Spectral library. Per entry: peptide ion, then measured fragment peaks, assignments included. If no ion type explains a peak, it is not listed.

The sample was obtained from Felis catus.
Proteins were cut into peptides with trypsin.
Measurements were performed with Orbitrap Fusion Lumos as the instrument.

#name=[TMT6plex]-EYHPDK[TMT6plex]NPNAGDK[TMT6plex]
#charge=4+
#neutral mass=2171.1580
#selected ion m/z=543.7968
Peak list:
110.071 0.387 <imm(H)>
212.102 0.126 <internal-NP>
230.170 0.507 <intact tag>
330.171 0.176 <b3 2+>
331.217 0.136 <a1>
359.212 0.267 <b1>
376.276 0.507 <y1>
436.211 0.191 <b5 2+>
448.243 0.892 <b7 3+>
480.594 0.219 <b8 3+>
491.302 0.226 <y2>
494.280 0.139 <a2>
505.283 0.202 <y10 3+>
518.608 0.565 <b9 3+>
522.277 0.587 <b2>
539.290 0.291 <precursor-H2O 4+>
539.540 0.619 <precursor-NH3 4+>
548.324 0.663 <y3>
619.361 0.547 <y4>
631.339 0.483 <a3>
651.381 0.171 <y8 2+>
659.334 1.000 <b3>
671.862 0.543 <b7 2+>
684.389 0.273 <internal-PDK[TMT6plex]N>
733.404 0.237 <y5>
757.420 0.358 <y10 2+>
830.455 0.271 <y6>
$$$$
Estimated probability: 99%

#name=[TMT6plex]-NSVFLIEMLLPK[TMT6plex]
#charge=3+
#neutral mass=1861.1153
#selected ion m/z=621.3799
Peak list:
102.055 0.031 <imm(E)>
104.052 0.058 <imm(M)>
120.080 0.079 <imm(F)>
230.170 0.137 <intact tag>
237.167 0.050 <y2 2+>
243.134 0.065 <internal-IE>
261.090 0.029 <internal-EM>
376.275 0.221 <y1>
473.328 1.000 <y2>
530.313 0.116 <b3>
586.412 0.125 <y3>
649.384 0.027 <a4>
677.381 0.330 <b4>
699.492 0.030 <y4>
790.465 0.644 <b5>
903.549 0.146 <b6>
959.570 0.023 <y6>
1032.590 0.423 <b7>
1163.631 0.089 <b8>
$$$$
Estimated probability: 99%

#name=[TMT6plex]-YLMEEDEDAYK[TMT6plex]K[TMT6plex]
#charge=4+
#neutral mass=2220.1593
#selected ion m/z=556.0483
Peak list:
102.055 0.375 <imm(E)>
104.053 0.102 <imm(M)>
136.075 0.166 <imm(Y)>
217.082 0.087 <internal-ED-CO>
227.067 0.142 <internal-ED-H2O>
230.170 0.642 <intact tag>
245.076 0.140 <internal-ED>
365.239 0.125 <a1>
367.271 0.314 <y2 2+>
376.276 0.433 <y1>
393.234 0.565 <b1>
448.802 0.491 <y3 2+>
478.323 0.139 <a2>
484.321 0.745 <y4 2+>
506.318 1.000 <b2>
541.835 0.741 <y5 2+>
542.336 0.859 <y5 2+ 13C>
597.349 0.103 <y6-H2O 2+>
606.356 0.484 <y6 2+>
637.359 0.639 <b3>
663.868 0.380 <y7 2+>
719.387 0.162 <y8-H2O 2+>
728.389 0.103 <y8 2+>
738.404 0.137 <a4>
766.400 0.734 <b4>
895.441 0.188 <b5>
1010.471 0.171 <b6>
1011.472 0.191 <b6 13C>
$$$$
Estimated probability: 99%

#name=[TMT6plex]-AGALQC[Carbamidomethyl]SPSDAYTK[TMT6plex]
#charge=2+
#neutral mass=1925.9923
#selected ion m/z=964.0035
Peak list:
230.170 0.825 <intact tag>
301.207 0.491 <b1>
358.225 0.354 <b2>
376.276 0.533 <y1>
429.266 1.000 <b3>
477.323 0.365 <y2>
542.351 0.832 <b4>
670.407 0.748 <b5>
711.425 0.902 <y4>
1010.537 0.634 <y7>
1097.569 0.568 <y8>
1216.582 0.753 <b10>
$$$$
Estimated probability: 99%

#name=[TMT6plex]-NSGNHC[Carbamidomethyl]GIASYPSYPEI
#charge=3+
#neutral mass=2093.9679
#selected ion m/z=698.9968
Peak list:
110.071 0.232 <imm(H)>
136.076 0.370 <imm(Y)>
199.108 0.347 <internal-PE-CO>
227.102 0.772 <internal-PE>
230.170 0.657 <intact tag>
243.134 0.212 <y2-H2O>
358.197 0.527 <y3>
370.187 0.205 <b5 2+>
450.203 0.221 <b6 2+>
478.715 0.929 <b7 2+>
521.257 0.551 <y4>
535.256 0.659 <b8 2+>
570.775 0.577 <b9 2+>
602.310 0.166 <b4>
605.286 1.000 <b10-H2O 2+>
614.291 0.322 <b10 2+>
686.818 0.480 <b11-H2O 2+>
695.820 0.156 <b11 2+>
739.369 0.221 <b5>
778.863 0.180 <b13-H2O 2+>
$$$$
Estimated probability: 99%

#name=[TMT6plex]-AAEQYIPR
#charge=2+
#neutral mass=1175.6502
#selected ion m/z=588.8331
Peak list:
112.087 0.119 <imm(R-NH3)>
136.075 0.477 <imm(Y)>
158.092 0.142 <y1-NH3>
175.119 0.506 <y1>
230.170 0.797 <intact tag>
255.145 0.403 <y2-NH3>
272.171 0.264 <y2>
301.207 0.116 <b1>
501.287 0.274 <b3>
629.345 0.673 <b4>
676.375 0.212 <y5>
764.412 0.162 <a5>
792.407 1.000 <b5>
805.419 0.171 <y6>
876.456 0.240 <y7>
905.490 0.370 <b6>
$$$$
Estimated probability: 99%